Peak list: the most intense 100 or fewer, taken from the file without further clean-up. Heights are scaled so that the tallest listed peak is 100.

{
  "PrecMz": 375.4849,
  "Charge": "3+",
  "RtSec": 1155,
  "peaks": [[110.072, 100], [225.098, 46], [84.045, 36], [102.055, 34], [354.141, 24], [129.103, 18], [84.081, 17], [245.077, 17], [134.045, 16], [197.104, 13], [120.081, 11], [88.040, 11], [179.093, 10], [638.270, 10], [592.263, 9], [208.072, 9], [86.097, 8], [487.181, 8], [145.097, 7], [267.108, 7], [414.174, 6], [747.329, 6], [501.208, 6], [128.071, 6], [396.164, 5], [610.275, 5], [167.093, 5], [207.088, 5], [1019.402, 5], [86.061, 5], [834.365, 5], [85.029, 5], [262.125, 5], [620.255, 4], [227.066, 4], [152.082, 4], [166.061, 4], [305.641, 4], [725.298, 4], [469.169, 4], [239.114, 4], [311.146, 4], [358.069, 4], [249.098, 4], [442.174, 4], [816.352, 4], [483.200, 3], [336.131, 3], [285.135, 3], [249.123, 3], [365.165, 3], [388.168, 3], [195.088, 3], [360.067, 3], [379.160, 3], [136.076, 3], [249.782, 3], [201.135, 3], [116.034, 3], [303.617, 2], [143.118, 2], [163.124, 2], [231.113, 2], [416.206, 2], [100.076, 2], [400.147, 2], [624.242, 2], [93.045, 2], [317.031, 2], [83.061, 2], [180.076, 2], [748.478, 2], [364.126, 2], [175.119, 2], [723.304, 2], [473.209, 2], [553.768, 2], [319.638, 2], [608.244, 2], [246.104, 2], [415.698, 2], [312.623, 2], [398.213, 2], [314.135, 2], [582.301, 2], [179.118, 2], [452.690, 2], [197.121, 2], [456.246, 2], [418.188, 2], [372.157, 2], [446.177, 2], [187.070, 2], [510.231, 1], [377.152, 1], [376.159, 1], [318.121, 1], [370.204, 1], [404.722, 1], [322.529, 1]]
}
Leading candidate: SHEFHSHED (very strong, 99%)
Mods: none
Precursor mass error: +0.9 ppm
Backbone bonds with an ion: 6 of 8
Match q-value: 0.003
Protein: Osteopontin (SPP1, P10451)
Residues: 275-283
Species: Homo sapiens
Order taken from the database: S1-H2, H7-E8
What each peak is: 110.072 [Imm-H], 225.098 [b2], 84.045 [Imm-E-H2O], 102.055 [Imm-E], 354.141 [b3], 245.077 [y2-H2O], 134.045 [y1], 197.104 [a2], 120.081 [Imm-F], 88.040 [Imm-D], 638.270 [b5], 487.181 [y4], 267.108 [int(HE)], 501.208 [b4], 610.275 [a5], 207.088 [b2-H2O], 1019.402 [y8-H2O], 620.255 [b5-H2O], 725.298 [b6], 469.169 [y4-H2O], 239.114 [int(HE-CO)], 249.098 [int(HE-H2O)], 483.200 [b4-H2O], 336.131 [b3-H2O], 285.135 [int(FH)], 116.034 [y1-H2O], 303.617 [y5-H2O 2+], 400.147 [y3], 624.242 [y5], 319.638 [b5 2+], 312.623 [y5 2+], 377.152 [y6-H2O 2+]

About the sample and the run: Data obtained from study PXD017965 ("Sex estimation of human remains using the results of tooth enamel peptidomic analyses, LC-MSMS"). The sample was taken from Homo sapiens. Conditions of this sample: material: tooth enamel (archaeological remains). Enzyme field: none; sample not digested. The instrument was Q Exactive.